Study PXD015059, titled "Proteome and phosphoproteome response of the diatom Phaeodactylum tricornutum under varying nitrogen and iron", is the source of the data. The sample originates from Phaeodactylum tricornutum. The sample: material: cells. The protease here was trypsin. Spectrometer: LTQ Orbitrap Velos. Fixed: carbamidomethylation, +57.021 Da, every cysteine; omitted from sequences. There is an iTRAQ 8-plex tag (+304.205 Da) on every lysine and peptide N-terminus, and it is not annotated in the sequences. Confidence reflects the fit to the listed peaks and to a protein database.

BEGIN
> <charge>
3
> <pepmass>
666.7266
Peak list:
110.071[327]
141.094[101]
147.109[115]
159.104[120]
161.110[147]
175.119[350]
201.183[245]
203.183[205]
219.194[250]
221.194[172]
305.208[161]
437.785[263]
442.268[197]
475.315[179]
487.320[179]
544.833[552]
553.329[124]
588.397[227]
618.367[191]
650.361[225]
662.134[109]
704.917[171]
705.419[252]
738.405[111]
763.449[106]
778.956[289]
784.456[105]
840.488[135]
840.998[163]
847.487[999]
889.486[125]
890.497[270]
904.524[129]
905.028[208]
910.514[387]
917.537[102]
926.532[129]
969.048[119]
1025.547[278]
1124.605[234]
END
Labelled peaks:
ion	m/z
y1+	175.119
y6+	650.361
y7+	763.449
y8+	910.514
y9+	1025.547
y10+	1124.605
y11++	778.956
b1+	442.268
b2++	437.785
b3++	487.320
b4++	544.833
b5++	618.367
Imm-H	110.071
What it could be:
* HKVDFIAASFVR (secure)
PTMs: only the fixed ones | Chemical formula: C79[13C]14H148N24[15N]2O22 | Monoisotopic mass: 1997.1672 Da | Precursor error: -4.6 ppm | Intensity explained: 41% | Bond coverage: 7 of 11 | Protein match: Pyruvate kinase (PK3, Q2TSW8) | Residues: 217-228 | Measured neutral mass: 1997.158 Da | Order taken from the database: A7-V11